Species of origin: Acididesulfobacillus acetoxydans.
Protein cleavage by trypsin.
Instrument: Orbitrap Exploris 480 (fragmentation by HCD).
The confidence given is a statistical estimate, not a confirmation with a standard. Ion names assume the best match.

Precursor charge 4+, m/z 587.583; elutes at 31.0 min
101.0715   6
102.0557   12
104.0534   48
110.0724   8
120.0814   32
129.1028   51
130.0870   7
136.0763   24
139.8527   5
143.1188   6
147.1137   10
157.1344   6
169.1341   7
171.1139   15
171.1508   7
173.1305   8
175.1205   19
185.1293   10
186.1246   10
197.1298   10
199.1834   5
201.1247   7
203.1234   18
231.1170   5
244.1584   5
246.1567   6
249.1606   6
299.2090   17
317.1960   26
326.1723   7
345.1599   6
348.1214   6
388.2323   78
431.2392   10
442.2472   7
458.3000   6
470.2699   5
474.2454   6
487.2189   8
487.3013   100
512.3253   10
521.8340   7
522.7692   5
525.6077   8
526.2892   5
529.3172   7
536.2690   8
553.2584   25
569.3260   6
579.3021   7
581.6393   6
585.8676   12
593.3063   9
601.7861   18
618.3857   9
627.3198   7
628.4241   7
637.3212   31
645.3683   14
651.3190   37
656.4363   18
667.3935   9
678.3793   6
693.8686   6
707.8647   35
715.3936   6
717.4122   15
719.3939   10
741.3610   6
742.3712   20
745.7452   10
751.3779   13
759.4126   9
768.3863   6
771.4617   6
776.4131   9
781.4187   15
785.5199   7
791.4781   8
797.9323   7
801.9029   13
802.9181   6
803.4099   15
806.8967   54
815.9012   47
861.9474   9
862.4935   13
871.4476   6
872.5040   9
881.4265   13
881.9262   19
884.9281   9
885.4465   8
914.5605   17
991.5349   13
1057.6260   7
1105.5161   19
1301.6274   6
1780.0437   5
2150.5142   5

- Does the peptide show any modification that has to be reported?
  No, none.

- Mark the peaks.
  147.11: y1, 656.44: y6, 771.46: y7, 1057.63: y10, 529.32: y10^2+, 585.87: y11^2+, 667.39: y12^2+, 861.95: y15^2+, 171.11: b2, 299.21: b3, 512.33: b5, 442.25: b8^2+, 526.29: b14^3+, 129.10: y1-H2O, 130.09: y1-NH3, 637.32: b11-NH3^2+, 143.12: a2, 102.06: immonium E, 104.05: immonium M, 136.08: immonium Y

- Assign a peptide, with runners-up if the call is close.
  IGKNVLEEMYLTGKDPSLIVK (confident, 99%)
Likely also present: MVNIAMHGHNPVLSEMVVAAAR (4+, m/z 587.55): 175.12: y1, 231.12: b2, 246.16: y2, 317.20: y3, 345.16: b3, 388.23: y4, 487.30: y5, 717.41: y7, 1301.63: b12